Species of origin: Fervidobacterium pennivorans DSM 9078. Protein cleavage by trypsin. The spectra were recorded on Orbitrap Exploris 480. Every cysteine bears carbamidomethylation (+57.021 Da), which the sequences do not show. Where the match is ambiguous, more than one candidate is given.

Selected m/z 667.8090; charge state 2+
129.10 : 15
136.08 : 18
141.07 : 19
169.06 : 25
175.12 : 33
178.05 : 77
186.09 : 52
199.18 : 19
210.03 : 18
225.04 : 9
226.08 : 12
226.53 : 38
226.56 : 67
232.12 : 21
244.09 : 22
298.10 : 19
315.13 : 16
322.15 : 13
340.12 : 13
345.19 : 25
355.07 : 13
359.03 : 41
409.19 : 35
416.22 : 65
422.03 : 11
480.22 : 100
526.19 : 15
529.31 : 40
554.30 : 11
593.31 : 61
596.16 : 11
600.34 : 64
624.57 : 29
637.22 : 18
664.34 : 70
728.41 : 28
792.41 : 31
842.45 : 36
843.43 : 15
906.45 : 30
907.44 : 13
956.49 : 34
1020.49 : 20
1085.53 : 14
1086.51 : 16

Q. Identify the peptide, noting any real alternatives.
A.
1) ANENNQAIASM(+15.99)R (prob. 99%)

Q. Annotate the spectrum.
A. b2-NH3 = 169.06, y1 = 175.12, b2 = 186.09, b3-NH3 = 298.10, b3 = 315.13, y2 = 322.15, y3-CH4SO = 345.19, y3 = 409.19, y4-CH4SO = 416.22, y4 = 480.22, b5-NH3 = 526.19, y5-CH4SO = 529.31, y5 = 593.31, y6-CH4SO = 600.34, y6 = 664.34, y7-CH4SO = 728.41, y7 = 792.41, y8-CH4SO = 842.45, y8 = 906.45, y9-CH4SO = 956.49, y9 = 1020.49, y10-CH4SO = 1085.53

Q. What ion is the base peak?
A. Ion y4 is the peak at m/z 480.22: the last 4 residues (ASMR), charge 1+.

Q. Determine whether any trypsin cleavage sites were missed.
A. Zero missed sites.

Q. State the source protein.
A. S-layer protein (Ferpe_0956, H9UC23), residues 682 to 693.